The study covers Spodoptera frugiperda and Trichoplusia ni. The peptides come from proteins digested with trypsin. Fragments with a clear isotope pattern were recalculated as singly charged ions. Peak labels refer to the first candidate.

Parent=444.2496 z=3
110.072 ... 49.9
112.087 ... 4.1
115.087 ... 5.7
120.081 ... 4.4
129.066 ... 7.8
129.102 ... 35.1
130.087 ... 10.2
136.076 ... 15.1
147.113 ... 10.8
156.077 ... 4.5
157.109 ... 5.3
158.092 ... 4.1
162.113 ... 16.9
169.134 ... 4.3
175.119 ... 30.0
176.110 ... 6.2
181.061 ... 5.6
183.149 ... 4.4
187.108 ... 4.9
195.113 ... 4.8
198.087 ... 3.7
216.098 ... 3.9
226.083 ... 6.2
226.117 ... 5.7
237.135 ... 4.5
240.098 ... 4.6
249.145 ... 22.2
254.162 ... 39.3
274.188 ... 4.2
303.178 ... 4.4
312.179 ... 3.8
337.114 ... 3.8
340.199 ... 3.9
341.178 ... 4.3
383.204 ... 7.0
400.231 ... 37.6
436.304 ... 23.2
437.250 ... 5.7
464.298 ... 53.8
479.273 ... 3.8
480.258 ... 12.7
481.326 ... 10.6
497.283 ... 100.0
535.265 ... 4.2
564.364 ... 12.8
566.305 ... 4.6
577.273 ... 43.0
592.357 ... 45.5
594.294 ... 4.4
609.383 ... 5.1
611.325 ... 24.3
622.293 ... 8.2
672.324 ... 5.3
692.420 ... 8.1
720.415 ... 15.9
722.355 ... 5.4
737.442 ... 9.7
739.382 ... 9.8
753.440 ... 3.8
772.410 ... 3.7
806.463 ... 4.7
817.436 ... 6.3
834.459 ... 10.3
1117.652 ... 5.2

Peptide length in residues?
11 residues long.

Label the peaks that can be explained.
- immonium R-NH3, 112.087
- y1-H2O, 157.109
- y1-NH3, 158.092
- y1, 175.119
- b3++, 176.110
- int PP, 195.113
- int PQ, 226.117
- b2-NH3, 237.135
- y4++, 249.145
- b2, 254.162
- y2, 303.178
- y3-NH3, 383.204
- y3, 400.231
- a4, 436.304
- b4, 464.298
- y4-H2O, 479.273
- y4-NH3, 480.258
- y4, 497.283
- a5, 564.364
- b5, 592.357
- y5-NH3, 594.294
- y5, 611.325
- a6, 692.420
- b6, 720.415
- y6-NH3, 722.355
- y6, 739.382
- a7, 806.463
- b7-NH3, 817.436
- b7, 834.459

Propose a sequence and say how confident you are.
#1 RPPLQQNPPQR [0.99]

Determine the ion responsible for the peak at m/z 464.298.
The annotation at m/z 464.298 is b4, which stands for the first 4 residues (RPPL), charge 1+.

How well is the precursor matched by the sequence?
m/z calculated: 444.2495. Resulting error: +0.3 ppm.

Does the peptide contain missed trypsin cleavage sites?
No, none.